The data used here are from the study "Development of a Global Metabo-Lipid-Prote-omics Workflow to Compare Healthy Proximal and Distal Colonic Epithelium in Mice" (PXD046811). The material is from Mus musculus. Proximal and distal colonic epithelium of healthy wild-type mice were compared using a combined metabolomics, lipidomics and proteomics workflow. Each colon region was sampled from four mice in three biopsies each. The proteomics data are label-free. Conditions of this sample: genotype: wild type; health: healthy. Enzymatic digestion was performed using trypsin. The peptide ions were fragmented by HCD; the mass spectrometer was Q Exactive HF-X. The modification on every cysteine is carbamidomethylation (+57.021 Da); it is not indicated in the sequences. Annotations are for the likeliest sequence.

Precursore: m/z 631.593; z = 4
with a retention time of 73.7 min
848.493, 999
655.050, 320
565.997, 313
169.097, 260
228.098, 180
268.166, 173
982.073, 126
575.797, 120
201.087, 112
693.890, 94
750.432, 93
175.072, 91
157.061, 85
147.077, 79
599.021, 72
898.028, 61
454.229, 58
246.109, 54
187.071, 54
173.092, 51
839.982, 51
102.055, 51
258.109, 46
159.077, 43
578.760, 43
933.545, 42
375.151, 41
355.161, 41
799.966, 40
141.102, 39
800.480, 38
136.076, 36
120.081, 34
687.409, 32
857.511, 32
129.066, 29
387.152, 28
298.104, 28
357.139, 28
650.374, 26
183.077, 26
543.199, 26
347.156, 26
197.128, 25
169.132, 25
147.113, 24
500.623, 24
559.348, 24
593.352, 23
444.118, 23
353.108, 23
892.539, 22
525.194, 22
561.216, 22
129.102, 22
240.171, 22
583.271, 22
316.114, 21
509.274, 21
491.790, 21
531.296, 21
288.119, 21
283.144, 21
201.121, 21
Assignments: immonium E at 102.06, internal PA-CO at 141.10, a2 at 147.08, b2-H2O at 157.06, internal SA at 159.08, internal PA at 169.10, internal VP-CO at 169.13, internal AE-CO at 173.09, b2 at 175.07, internal AE-H2O at 183.08, internal EG at 187.07, internal VP at 197.13, internal AE at 201.09, b3-H2O at 228.10, b3 at 246.11, internal AEG at 258.11, internal PAV at 268.17, internal SAE at 288.12, internal EGE-H2O at 298.10, internal EGE at 316.11, a4 at 347.16, internal GEPA at 355.16, b4-H2O at 357.14, b4 at 375.15, internal AEGE at 387.15, y13³⁺ at 500.62, b6 at 561.22, y15³⁺ at 566.00, y10²⁺ at 593.35, y16³⁺ at 599.02, y11²⁺ at 650.37, y18³⁺ at 655.05, y12²⁺ at 693.89, y13²⁺ at 750.43, y14²⁺ at 799.97, y15-NH3²⁺ at 839.98, y15²⁺ at 848.49, y8 at 892.54, y16²⁺ at 898.03, y17²⁺ at 933.55, y18²⁺ at 982.07
Peptide call: SSAEGEPAVPVLSNHRPPQPLKGR, probability 99%
Mods: none
Chemical formula: C109H179N35O34
Bonds covered: 13 of 23
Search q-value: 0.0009
Taxon: Mus musculus
Observed mass: 2522.343 Da
Residues the ladder does not order: G5-E6, H15-R16, P17-R24